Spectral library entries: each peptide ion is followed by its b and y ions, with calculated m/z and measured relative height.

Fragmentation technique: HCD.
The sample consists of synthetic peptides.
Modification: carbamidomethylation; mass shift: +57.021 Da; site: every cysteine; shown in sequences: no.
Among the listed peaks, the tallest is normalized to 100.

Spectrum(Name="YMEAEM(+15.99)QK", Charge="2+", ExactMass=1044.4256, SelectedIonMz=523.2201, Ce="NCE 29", mz_values=[147.113, 275.171, 295.111, 422.207, 424.154, 441.688, 551.249, 622.286, 751.329, 882.370], intensity_values=[2, 4, 26, 10, 6, 5, 11, 36, 100, 31], ann=["y1", "y2", "b2", "y3", "b3", "y7(2+)", "y4", "y5", "y6", "y7"])

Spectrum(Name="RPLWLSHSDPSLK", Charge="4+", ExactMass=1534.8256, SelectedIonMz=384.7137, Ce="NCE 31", mz_values=[147.113, 222.644, 254.161, 260.197, 277.166, 347.229, 367.245, 392.203, 435.719, 444.282, 492.261, 546.783, 553.325, 559.309, 585.301, 646.341, 783.400, 870.432, 983.516], intensity_values=[28, 2, 100, 15, 3, 10, 81, 25, 24, 91, 13, 4, 18, 3, 4, 19, 5, 9, 1], ann=["y1", "y4(2+)", "b2", "y2", "b4(2+)", "y3", "b3", "y7(2+)", "y8(2+)", "y4", "y9(2+)", "b9(2+)", "b4", "y5", "y10(2+)", "y6", "y7", "y8", "y9"])

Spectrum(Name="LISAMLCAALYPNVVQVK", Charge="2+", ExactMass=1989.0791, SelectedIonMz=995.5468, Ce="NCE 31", mz_values=[147.113, 227.175, 246.181, 314.207, 374.240, 385.245, 473.308, 516.285, 572.377, 629.369, 686.420, 783.472, 789.400, 860.437, 931.474, 946.536, 1044.558, 1059.620, 1130.657, 1201.694, 1207.621, 1361.725, 1474.809, 1605.849], intensity_values=[4, 12, 8, 7, 17, 12, 21, 27, 6, 6, 4, 100, 2, 5, 11, 56, 3, 29, 29, 23, 1, 28, 12, 3], ann=["y1", "b2", "y2", "b3", "y3", "b4", "y4", "b5", "y5", "b6", "y6", "y7", "b7", "b8", "b9", "y8", "b10", "y9", "y10", "y11", "b11", "y12", "y13", "y14"])

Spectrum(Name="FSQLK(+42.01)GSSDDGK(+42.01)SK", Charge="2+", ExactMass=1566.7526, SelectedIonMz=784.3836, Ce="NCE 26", mz_values=[147.113, 234.145, 235.108, 363.166, 404.250, 461.272, 476.250, 546.762, 576.299, 603.304, 646.356, 667.333, 691.326, 703.377, 710.849, 778.358, 790.409, 865.390, 922.411, 1092.517, 1205.601, 1333.659, 1334.622], intensity_values=[2, 7, 2, 19, 2, 9, 15, 5, 6, 6, 17, 10, 5, 3, 4, 13, 2, 16, 100, 48, 22, 1, 1], ann=["y1", "y2", "b2", "b3", "y3", "y4", "b4", "y10(2+)", "y5", "y11(2+)", "b5", "y12(2+)", "y6", "b6", "y13(2+)", "y7", "b7", "y8", "y9", "y10", "y11", "y12", "b12"])

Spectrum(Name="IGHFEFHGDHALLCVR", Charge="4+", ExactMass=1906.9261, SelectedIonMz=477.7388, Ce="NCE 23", mz_values=[171.113, 175.119, 274.187, 308.172, 393.177, 416.856, 434.218, 442.224, 454.551, 492.258, 520.769, 534.261, 547.302, 579.947, 584.283, 589.262, 598.955, 624.781, 660.386, 662.833, 681.323, 731.423, 800.888], intensity_values=[10, 5, 14, 10, 19, 29, 52, 33, 29, 10, 19, 24, 71, 33, 14, 48, 100, 57, 29, 5, 24, 5, 14], ann=["b2", "y1", "y2", "b3", "b10(3+)", "b11(3+)", "y3", "y11(3+)", "b12(3+)", "y8(2+)", "y9(2+)", "y13(3+)", "y4", "y14(3+)", "b5", "b10(2+)", "y15(3+)", "b11(2+)", "y5", "y11(2+)", "b12(2+)", "y6", "y13(2+)"])

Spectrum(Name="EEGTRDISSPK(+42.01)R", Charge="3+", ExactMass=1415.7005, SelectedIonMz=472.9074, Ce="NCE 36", mz_values=[175.119, 221.642, 259.092, 265.158, 345.224, 442.277, 500.780, 529.309, 551.304, 573.263, 579.815, 616.341, 644.336, 688.290, 729.425, 844.452], intensity_values=[33, 32, 1, 6, 15, 100, 4, 44, 2, 2, 81, 69, 15, 5, 8, 7], ann=["y1", "y3(2+)", "b2", "y4(2+)", "y2", "y3", "y8(2+)", "y4", "y9(2+)", "b5", "y10(2+)", "y5", "y11(2+)", "b6", "y6", "y7"])

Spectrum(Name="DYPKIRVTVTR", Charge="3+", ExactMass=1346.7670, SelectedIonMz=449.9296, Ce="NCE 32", mz_values=[175.119, 279.098, 422.772, 486.819, 535.346, 575.351], intensity_values=[3, 1, 8, 15, 100, 1], ann=["y1", "b2", "y7(2+)", "y8(2+)", "y9(2+)", "y5"])

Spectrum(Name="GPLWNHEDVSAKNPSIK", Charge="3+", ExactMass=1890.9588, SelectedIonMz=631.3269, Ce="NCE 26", mz_values=[147.113, 155.081, 268.166, 422.748, 444.282, 454.245, 472.282, 475.212, 524.746, 529.796, 558.325, 568.288, 594.317, 662.846, 719.868, 812.908, 816.892, 844.489, 869.450, 873.434, 949.416, 1048.485], intensity_values=[19, 38, 33, 19, 12, 12, 100, 7, 7, 7, 14, 7, 17, 38, 64, 98, 12, 14, 48, 19, 31, 7], ann=["y1", "b2", "b3", "y8(2+)", "y4", "b4", "y9(2+)", "b8(2+)", "b9(2+)", "y10(2+)", "y5", "b5", "y11(2+)", "y12(2+)", "y13(2+)", "y14(2+)", "b15(2+)", "y8", "y15(2+)", "b16(2+)", "b8", "b9"])

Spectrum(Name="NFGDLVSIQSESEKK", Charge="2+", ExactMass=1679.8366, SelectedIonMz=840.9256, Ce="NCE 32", mz_values=[147.113, 262.119, 275.208, 319.140, 434.167, 491.282, 547.251, 646.320, 707.357, 710.370, 835.416, 948.500, 1035.532, 1134.600, 1247.684, 1419.733], intensity_values=[21, 25, 6, 5, 30, 8, 15, 7, 20, 7, 20, 19, 100, 48, 8, 21], ann=["y1", "b2", "y2", "b3", "b4", "y4", "b5", "b6", "y6", "y13(2+)", "y7", "y8", "y9", "y10", "y11", "y13"])